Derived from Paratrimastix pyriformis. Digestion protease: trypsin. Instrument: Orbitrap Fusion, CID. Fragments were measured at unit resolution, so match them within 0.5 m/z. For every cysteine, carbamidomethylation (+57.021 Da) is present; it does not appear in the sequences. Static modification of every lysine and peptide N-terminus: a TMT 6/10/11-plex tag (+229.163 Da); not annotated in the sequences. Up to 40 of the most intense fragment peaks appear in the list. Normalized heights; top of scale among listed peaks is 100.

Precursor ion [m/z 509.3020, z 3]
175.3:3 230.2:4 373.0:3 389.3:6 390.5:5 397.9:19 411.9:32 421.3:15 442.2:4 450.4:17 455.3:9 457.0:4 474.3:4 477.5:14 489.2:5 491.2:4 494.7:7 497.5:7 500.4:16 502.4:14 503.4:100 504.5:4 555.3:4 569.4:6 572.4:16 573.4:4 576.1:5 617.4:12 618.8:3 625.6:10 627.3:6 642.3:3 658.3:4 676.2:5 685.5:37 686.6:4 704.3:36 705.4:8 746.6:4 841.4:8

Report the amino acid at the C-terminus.
R (arginine).

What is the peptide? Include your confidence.
LTQLHSDILTR, 99%

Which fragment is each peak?
175.3 [y1], 389.3 [y3], 411.9 [b5++], 421.3 [y7++], 455.3 [b6++], 477.5 [y8++], 502.4 [y4], 503.4 [precursor-H2O+++], 569.4 [b8++], 572.4 [b3], 573.4 [b3 13C], 617.4 [y5], 625.6 [b9++], 685.5 [b4], 686.6 [b4 13C], 704.3 [y6], 705.4 [y6 13C], 841.4 [y7]

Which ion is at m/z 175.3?
The identity of the m/z 175.3 peak is y1: the last residue (R), charge 1+.

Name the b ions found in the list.
b3, b4, b5, b6, b8 and b9.

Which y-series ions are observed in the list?
y1, y3, y4, y5, y6, y7 and y8.

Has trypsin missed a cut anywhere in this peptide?
No, none.